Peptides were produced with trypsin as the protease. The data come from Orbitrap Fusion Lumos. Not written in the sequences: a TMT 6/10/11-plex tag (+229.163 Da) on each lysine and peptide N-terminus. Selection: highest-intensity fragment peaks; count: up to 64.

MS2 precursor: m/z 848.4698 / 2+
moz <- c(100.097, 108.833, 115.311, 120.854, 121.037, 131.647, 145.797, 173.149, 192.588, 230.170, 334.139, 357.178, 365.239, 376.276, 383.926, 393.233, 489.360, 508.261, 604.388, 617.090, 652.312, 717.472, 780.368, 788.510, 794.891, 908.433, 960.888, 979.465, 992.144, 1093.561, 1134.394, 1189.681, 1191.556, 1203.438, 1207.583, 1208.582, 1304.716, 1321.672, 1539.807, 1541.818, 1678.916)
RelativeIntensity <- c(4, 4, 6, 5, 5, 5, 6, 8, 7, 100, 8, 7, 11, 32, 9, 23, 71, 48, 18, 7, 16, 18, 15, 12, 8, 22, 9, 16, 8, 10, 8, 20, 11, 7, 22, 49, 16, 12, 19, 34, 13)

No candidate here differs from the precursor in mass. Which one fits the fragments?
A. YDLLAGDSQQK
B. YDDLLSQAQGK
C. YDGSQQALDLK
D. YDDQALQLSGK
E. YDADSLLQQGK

Answer: C, YDGSQQALDLK. How many b and y ions match? 3 for A, 3 for B, 12 for C, 3 for D and 3 for E.

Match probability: 0.99
Peak labels:
tag ion 230.170
a1 365.239
y1 376.276
b1 393.233
y2 489.360
b2 508.261
y3 604.388
b4 652.312
y4 717.472
b5 780.368
y5 788.510
b6 908.433
b7 979.465
b9 1207.583